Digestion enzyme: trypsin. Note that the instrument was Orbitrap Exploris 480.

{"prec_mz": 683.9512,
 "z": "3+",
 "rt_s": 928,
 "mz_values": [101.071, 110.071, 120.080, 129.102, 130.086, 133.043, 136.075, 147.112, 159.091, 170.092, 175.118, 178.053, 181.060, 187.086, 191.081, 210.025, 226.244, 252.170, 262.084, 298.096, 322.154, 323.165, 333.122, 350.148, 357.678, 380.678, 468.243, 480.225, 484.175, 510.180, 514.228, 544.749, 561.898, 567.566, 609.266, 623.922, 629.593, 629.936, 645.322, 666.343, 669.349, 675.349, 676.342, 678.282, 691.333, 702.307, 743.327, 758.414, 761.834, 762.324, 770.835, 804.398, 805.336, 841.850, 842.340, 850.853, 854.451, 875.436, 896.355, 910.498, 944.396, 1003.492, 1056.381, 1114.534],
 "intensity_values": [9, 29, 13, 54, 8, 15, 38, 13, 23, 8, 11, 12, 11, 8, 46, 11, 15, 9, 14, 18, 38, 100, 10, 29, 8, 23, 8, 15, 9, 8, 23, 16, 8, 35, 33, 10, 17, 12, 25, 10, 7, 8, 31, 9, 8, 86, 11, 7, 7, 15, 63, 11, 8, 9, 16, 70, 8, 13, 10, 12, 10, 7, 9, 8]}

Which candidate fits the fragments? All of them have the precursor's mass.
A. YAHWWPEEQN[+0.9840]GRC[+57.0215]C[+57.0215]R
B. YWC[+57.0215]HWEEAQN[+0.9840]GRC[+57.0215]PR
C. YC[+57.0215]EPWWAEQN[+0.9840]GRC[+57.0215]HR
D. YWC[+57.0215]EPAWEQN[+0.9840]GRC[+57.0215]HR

The answer is B, YWC[+57.0215]HWEEAQN[+0.9840]GRC[+57.0215]PR. A count of matched b and y ions gives 1 for A, 12 for B, 1 for C and 5 for D.

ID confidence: almost certain, 99%
Identified fragments: 101.071 (imm. Q), 110.071 (imm. H), 133.043 (imm. C(cam)), 136.075 (imm. Y), 159.091 (imm. W), 175.118 (y1), 298.096 (internal-C[+57.0215]H), 322.154 (a2), 323.165 (y5(2+)), 350.148 (b2), 380.678 (y6(2+)), 480.225 (y8(2+)), 484.175 (internal-WC[+57.0215]H), 510.180 (b3), 514.228 (y12(3+)), 544.749 (y9(2+)), 567.566 (y13(3+)), 609.266 (y10(2+)), 629.593 (y14(3+)), 645.322 (y5), 702.307 (y11(2+)), 743.327 (y6-NH3), 761.834 (y12-H2O(2+)), 762.324 (y12-NH3(2+)), 770.835 (y12(2+)), 841.850 (y13-H2O(2+)), 842.340 (y13-NH3(2+)), 850.853 (y13(2+))